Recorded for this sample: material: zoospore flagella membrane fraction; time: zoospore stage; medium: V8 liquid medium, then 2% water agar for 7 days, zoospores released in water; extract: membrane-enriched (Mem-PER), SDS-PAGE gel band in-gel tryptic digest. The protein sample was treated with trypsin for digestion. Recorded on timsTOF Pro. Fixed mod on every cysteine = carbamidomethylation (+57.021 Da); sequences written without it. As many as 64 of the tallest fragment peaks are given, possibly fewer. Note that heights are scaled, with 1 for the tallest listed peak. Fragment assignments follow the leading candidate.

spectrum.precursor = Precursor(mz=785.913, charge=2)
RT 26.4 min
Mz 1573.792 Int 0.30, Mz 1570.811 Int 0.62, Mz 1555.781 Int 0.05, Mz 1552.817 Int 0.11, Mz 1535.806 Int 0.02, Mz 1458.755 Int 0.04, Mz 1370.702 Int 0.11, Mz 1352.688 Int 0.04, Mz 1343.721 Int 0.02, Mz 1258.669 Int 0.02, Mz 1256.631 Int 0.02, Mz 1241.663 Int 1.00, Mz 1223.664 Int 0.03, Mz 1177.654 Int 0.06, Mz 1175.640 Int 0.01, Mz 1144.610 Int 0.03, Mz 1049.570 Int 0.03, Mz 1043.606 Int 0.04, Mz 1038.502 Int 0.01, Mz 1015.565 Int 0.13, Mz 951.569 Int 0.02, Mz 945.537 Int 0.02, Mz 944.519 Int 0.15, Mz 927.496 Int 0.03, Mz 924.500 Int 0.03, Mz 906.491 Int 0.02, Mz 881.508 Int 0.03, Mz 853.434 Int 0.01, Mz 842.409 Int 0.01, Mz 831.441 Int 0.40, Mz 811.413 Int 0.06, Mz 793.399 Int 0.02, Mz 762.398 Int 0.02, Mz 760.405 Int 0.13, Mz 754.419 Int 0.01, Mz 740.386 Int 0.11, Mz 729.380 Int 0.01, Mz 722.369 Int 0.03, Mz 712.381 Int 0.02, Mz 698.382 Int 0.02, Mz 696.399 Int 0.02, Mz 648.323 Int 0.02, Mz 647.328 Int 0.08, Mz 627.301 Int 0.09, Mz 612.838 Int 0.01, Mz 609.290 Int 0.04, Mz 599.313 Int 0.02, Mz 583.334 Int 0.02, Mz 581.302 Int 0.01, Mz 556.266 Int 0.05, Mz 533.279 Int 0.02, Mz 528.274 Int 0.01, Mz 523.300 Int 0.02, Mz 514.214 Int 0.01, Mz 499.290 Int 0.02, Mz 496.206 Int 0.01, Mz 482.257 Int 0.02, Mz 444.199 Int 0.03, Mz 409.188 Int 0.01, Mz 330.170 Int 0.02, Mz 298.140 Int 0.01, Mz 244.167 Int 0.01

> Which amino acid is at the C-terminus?
The residue is lysine (K).

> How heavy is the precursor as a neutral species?
That works out to 1569.811 Da: (m/z − 1.00728) × 2.

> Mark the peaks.
- y2, 244.167
- int(PEA), 298.140
- b3, 330.170
- y5, 533.279
- b5, 556.266
- b6-H2O, 609.290
- b6, 627.301
- y6, 647.328
- b7-H2O, 722.369
- y14²⁺, 729.380
- b7, 740.386
- y7, 760.405
- b8-H2O, 793.399
- b8, 811.413
- y8, 831.441
- b9-H2O, 906.491
- b9, 924.500
- y9-NH3, 927.496
- y9, 944.519
- y10-CH4SO, 951.569
- y10, 1015.565
- y11, 1144.610
- y12-H2O, 1223.664
- y12, 1241.663
- b12, 1256.631
- y13-H2O, 1352.688
- y13, 1370.702

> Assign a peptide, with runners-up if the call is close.
LSEPEAIALNAM[+15.9949]APK
Assignment confidence: firm, 99%

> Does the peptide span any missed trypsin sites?
It has none.

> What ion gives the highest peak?
It is y12 at m/z 1241.663: the last 12 residues (PEAIALNAMAPK), charge 1+.

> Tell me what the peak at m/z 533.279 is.
m/z 533.279 represents y5, namely the last 5 residues (AMAPK), charge 1+.